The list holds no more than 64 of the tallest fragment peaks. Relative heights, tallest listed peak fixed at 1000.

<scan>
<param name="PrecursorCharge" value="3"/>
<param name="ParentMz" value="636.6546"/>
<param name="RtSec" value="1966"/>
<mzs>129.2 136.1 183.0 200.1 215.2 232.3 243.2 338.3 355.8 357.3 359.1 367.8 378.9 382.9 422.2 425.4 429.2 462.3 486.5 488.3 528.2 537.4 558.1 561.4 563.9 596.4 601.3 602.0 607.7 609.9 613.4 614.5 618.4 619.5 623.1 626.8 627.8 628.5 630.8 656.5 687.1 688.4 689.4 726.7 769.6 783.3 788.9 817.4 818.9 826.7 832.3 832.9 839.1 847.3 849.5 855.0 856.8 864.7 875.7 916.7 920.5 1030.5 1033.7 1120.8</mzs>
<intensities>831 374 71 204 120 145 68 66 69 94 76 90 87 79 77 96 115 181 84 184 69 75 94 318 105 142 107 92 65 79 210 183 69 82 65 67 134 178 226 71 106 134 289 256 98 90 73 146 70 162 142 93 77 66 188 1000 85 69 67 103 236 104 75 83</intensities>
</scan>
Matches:
1. AKGSLDDTSIAC[Carbamidomethyl]KVETGR	firm, 99%
Calculated mass: 1906.9418 Da; Explained intensity: 51%; Backbone bonds with an ion: 11 of 17; Stretches of unproven order: A1-K2, D6-S9, E15-T16, G17-R18
Peaks accounted for: 129.2 b3 2+, 200.1 b2, 215.2 y2-NH3, 232.3 y2, 425.4 y7 2+, 462.3 y4, 561.4 y5, 601.3 b12-H2O 2+, 630.8 precursor-H2O 3+, 689.4 y6, 726.7 y13 2+, 783.3 y14 2+, 817.4 y15-H2O 2+, 826.7 y15 2+, 839.1 b16 2+, 849.5 y7, 855.0 y16 2+, 920.5 y8, 1033.7 y9

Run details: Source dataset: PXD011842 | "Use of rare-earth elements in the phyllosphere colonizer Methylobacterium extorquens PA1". The sample comes from Methylorubrum extorquens PA1. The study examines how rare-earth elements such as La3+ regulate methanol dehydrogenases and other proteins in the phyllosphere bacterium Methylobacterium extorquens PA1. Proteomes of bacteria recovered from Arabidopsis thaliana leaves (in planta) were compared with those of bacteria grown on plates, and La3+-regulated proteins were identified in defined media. Experimental condition: strain: PA1; material: bacterial cells; setting: in planta (Arabidopsis thaliana phyllosphere). Cleaved with trypsin. Spectra from Orbitrap Fusion, fragmentation method HCD. Fragment m/z values are accurate only to about 0.5.